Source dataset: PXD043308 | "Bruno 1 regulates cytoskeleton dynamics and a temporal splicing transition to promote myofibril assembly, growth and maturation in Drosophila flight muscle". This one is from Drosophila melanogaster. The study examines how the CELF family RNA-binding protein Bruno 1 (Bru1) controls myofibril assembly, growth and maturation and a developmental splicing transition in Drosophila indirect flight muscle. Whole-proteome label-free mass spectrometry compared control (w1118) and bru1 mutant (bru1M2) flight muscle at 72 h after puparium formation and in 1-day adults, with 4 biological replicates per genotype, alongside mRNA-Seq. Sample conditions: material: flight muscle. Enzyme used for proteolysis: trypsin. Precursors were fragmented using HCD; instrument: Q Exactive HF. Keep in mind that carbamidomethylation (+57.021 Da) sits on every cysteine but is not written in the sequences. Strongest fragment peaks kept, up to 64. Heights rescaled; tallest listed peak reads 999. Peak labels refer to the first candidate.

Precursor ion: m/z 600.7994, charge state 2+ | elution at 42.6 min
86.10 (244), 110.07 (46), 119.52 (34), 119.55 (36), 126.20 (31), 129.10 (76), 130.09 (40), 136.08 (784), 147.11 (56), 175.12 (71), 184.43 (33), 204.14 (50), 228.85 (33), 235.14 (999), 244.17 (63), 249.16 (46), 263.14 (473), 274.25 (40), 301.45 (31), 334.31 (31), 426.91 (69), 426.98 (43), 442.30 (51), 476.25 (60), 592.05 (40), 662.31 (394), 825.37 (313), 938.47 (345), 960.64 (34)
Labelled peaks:
- y_1, 147.11
- y_2, 204.14
- y_5, 476.25
- y_7, 662.31
- y_8, 825.37
- y_9, 938.47
- b_2, 263.14
- y_1-H2O, 129.10
- y_1-NH3, 130.09
- a_2, 235.14
- immonium L/I, 86.10
- immonium Y, 136.08
Candidate peptides:
1) YVLYGENGTGK	0.99
Calculated monoisotopic mass: 1199.5823 Da
Error: +1.7 ppm
Intensity explained: 84%
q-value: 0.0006
Protein's organism: Drosophila melanogaster
Precursor neutral mass: 1199.584 Da